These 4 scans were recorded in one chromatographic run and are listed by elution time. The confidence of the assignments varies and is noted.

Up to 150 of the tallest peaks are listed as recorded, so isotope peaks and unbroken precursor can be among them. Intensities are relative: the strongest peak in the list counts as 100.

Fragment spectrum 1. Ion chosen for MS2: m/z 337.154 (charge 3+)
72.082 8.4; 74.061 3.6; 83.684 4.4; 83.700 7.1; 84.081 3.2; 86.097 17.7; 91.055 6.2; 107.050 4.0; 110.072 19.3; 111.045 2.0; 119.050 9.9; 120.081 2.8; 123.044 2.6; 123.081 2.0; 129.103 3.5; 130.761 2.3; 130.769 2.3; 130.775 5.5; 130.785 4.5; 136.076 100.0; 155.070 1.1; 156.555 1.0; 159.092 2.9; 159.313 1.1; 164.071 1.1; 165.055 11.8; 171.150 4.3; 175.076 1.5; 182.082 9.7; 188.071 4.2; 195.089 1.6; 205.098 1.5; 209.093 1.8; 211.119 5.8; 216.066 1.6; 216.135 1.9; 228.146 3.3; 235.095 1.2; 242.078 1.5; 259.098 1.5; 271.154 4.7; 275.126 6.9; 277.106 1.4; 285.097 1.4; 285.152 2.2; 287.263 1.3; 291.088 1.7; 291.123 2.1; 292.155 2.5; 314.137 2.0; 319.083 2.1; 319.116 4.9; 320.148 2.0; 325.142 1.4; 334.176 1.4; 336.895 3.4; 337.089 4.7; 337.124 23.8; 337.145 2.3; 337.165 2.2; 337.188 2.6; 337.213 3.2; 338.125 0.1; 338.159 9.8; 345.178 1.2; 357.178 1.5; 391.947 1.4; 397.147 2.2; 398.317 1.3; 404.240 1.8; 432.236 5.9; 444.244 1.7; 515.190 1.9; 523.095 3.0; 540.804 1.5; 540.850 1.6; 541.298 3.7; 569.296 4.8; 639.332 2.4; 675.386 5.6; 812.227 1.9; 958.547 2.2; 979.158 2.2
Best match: ARFGHGSDY
Estimated confidence: near certain, 99%
Alternatives: none
Mods: none
Cleavages seen: 5 of 8
Explained peaks: 110.072 is immonium H, 120.081 is immonium F, 136.076 is immonium Y, 164.071 is y1-H2O, 182.082 is y1, 195.089 is internal GH, 205.098 is internal FG, 211.119 is b2-NH3, 228.146 is b2, 285.152 is b5²⁺, 357.178 is b7²⁺, 397.147 is internal HGSD, 404.240 is a4, 432.236 is b4, 541.298 is a5, 569.296 is b5

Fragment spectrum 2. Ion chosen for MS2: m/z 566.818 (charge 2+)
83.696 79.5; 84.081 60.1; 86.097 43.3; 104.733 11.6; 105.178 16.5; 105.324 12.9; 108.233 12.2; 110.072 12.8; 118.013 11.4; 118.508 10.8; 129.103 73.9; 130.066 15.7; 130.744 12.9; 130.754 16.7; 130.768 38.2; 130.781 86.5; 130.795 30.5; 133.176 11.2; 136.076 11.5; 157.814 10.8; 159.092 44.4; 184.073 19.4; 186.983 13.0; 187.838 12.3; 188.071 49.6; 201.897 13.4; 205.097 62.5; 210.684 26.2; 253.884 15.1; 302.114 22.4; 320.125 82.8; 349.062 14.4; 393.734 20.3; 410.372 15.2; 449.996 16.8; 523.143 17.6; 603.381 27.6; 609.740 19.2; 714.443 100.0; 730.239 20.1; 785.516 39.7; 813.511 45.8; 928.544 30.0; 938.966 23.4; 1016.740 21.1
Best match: KRMGLKVDW
Estimated confidence: very likely, 90%
Alternatives: none
Mods: none
Cleavages seen: 3 of 8
Explained peaks: 84.081 is immonium K-NH3, 86.097 is immonium L/I, 159.092 is immonium W, 205.097 is y1, 302.114 is y2-H2O, 320.125 is y2, 714.443 is b6, 785.516 is a7, 813.511 is b7, 928.544 is b8

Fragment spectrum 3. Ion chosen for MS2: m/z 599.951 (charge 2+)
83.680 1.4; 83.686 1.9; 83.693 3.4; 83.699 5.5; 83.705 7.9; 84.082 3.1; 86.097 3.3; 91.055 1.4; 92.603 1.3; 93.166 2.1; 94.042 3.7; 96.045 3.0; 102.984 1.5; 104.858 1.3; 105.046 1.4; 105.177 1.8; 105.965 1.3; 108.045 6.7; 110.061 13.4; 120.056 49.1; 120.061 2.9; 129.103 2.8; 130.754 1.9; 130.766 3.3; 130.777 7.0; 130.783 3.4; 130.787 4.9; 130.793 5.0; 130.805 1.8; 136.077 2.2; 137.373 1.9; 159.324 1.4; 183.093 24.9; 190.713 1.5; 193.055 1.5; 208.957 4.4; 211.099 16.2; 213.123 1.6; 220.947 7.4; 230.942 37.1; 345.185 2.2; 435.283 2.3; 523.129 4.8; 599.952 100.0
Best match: none found

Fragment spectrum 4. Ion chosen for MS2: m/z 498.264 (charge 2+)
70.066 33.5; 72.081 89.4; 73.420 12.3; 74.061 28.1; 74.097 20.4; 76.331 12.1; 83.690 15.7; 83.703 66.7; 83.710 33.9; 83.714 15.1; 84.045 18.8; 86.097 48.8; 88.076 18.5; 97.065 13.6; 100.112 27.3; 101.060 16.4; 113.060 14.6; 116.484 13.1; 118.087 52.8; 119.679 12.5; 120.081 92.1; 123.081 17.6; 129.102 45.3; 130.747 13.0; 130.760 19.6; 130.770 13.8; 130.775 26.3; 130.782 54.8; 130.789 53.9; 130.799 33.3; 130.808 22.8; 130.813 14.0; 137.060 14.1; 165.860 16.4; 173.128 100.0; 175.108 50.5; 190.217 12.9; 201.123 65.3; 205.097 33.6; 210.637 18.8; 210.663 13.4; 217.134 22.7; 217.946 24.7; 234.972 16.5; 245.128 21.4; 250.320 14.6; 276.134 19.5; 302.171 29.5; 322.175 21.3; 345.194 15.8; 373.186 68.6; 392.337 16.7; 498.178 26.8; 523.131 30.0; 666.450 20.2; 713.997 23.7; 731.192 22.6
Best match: SLTPFQFGV
Estimated confidence: near certain, 98%
Alternatives: none
Mods: none
Cleavages seen: 5 of 8
Explained peaks: 70.066 is immonium P, 72.081 is immonium V, 74.061 is immonium T, 84.045 is immonium Q-NH3, 86.097 is immonium L/I, 118.087 is y1, 120.081 is immonium F, 173.128 is a2, 175.108 is y2, 201.123 is b2, 302.171 is b3, 322.175 is y3, 373.186 is internal PFQ

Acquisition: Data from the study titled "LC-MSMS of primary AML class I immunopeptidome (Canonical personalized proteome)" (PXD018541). The specimen is from Homo sapiens. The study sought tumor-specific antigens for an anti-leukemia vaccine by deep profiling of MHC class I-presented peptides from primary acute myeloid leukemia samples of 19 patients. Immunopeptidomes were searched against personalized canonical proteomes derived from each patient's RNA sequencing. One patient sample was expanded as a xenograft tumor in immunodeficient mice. The sample: material: leukemic blasts; clinical group: acute myeloid leukemia; extract: MHC class I peptides. Peptides analyzed as is, no protease digest. MS instrument: Q Exactive HF.